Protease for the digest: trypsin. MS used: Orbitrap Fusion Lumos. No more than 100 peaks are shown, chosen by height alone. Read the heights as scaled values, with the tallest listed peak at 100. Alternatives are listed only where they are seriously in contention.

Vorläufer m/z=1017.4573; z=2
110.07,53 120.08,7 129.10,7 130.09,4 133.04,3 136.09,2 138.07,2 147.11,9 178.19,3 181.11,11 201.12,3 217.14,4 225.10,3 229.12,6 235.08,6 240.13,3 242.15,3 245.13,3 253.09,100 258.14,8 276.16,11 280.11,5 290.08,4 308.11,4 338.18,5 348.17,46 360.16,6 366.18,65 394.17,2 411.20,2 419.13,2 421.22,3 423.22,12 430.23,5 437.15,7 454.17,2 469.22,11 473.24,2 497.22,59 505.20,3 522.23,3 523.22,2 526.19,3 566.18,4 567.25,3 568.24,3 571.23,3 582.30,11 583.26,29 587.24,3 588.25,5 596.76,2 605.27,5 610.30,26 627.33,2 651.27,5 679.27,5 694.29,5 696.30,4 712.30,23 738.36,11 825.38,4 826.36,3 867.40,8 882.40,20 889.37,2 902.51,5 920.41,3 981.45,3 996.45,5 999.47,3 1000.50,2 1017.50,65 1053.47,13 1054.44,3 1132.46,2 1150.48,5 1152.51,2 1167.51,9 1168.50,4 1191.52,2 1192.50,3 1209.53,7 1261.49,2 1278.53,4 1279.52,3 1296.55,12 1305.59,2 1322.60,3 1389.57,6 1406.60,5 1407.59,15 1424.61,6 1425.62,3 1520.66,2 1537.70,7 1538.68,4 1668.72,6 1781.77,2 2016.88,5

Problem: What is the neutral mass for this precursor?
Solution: It is 2032.900 Da, since (m/z − 1.00728) × 2 gives that value.

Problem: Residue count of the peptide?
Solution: The peptide has 17 residues.

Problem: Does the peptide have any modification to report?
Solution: Yes, the peptide bears carbamidomethylation on C14.

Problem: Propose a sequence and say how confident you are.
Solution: HDIMIQENGNGLEC(cam)FEK
Reliability: 0.99
Competing matches: none in contention

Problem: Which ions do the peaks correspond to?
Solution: 110.07 (imm H), 120.08 (imm F), 129.10 (y1-H2O), 130.09 (y1-NH3), 133.04 (imm C(cam)), 147.11 (y1), 201.12 (internal-DI-CO), 217.14 (internal-IM-CO), 225.10 (a2), 229.12 (internal-DI), 235.08 (b2-H2O), 242.15 (internal-IQ), 245.13 (internal-IM), 253.09 (b2), 258.14 (y2-H2O), 276.16 (y2), 280.11 (internal-C(cam)F-CO), 290.08 (internal-EC(cam)), 308.11 (internal-C(cam)F), 338.18 (a3), 348.17 (b3-H2O), 360.16 (internal-DIM), 366.18 (b3), 423.22 (y3), 437.15 (internal-EC(cam)F), 469.22 (a4), 473.24 (internal-DIMI), 497.22 (b4), 568.24 (b10-NH3^2), 582.30 (a5), 583.26 (y4), 596.76 (b11-NH3^2), 605.27 (b11^2), 610.30 (b5), 694.29 (y5-H2O), 712.30 (y5), 738.36 (b6), 825.38 (y6), 826.36 (y14-NH3^2), 867.40 (b7), 882.40 (y7), 981.45 (b8), 996.45 (y8), 1053.47 (y9), 1150.48 (y10-NH3), 1152.51 (b10), 1167.51 (y10), 1191.52 (b11-H2O), 1192.50 (b11-NH3), 1209.53 (b11), 1278.53 (y11-H2O), 1296.55 (y11), 1305.59 (b12-NH3), 1322.60 (b12), 1406.60 (y12-H2O), 1407.59 (y12-NH3), 1424.61 (y12), 1425.62 (y12 M+1), 1520.66 (y13-NH3), 1537.70 (y13), 1668.72 (y14)

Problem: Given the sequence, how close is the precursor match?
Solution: Against the calculated m/z of 1017.4564, the error is +0.9 ppm.

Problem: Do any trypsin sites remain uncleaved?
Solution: None.

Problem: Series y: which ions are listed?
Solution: y1, y2, y3, y4, y5, y6, y7, y8, y9, y10, y11, y12, y13 and y14.